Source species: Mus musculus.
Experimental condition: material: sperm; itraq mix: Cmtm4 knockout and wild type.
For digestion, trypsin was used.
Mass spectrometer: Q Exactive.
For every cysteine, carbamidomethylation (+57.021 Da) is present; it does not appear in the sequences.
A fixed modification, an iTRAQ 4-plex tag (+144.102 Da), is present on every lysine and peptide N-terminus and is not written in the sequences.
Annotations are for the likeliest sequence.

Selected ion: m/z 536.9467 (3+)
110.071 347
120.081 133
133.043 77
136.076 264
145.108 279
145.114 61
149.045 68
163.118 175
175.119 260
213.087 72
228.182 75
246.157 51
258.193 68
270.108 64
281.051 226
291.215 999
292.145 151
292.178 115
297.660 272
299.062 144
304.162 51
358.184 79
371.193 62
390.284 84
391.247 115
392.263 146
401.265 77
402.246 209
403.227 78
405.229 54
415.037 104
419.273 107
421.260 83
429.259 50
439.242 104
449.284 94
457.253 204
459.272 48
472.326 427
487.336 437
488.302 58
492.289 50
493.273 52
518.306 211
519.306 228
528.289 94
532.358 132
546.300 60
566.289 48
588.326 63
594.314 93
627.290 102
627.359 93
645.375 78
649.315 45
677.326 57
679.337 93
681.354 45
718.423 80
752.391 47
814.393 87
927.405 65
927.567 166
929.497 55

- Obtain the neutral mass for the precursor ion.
  1607.818 Da, from (m/z − 1.00728) × 3.

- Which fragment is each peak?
  120.08 → Imm-F
133.04 → Imm-C(cam)
145.11 → whole tag
270.11 → internal-PDG
291.22 → y1
292.18 → b1
371.19 → internal-ELQ
391.25 → b2
401.27 → y2-H2O
402.25 → y2-NH3
419.27 → y2
519.31 → b3
532.36 → y3
679.34 → b4
718.42 → y5

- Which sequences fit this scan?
  - FVQCPDGELQK (0.99)

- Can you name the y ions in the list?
  y1, y2, y3 and y5.